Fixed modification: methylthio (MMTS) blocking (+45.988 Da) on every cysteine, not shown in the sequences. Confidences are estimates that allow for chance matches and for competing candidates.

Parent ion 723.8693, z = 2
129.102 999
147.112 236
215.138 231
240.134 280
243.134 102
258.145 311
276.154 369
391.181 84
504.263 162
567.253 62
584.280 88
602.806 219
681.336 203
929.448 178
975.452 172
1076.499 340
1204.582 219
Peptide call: IEKTENEVLDEK [almost certain]
Modified residues: none
Elemental formula: C61H103N15O25
Calculated mass: 1445.7250 Da
Matched intensity: 83%
Bond coverage: 7 of 11
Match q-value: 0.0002
Order taken from the database: I1-E2, E5-V8
Assignments:
y1-H2O 129.102
y1 147.112
a2 215.138
b2 243.134
y2-H2O 258.145
y2 276.154
y3 391.181
y4 504.263
b5-NH3 584.280
y10 2+ 602.806
y8 975.452
y9 1076.499
y10 1204.582

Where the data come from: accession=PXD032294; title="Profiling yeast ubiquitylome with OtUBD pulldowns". Organism(s): Saccharomyces cerevisiae. Recorded for this sample: material: whole cell lysate, affinity pulldown eluate; medium: YPD; time: mid-exponential phase. The digesting enzyme was trypsin. Recorded on Q Exactive.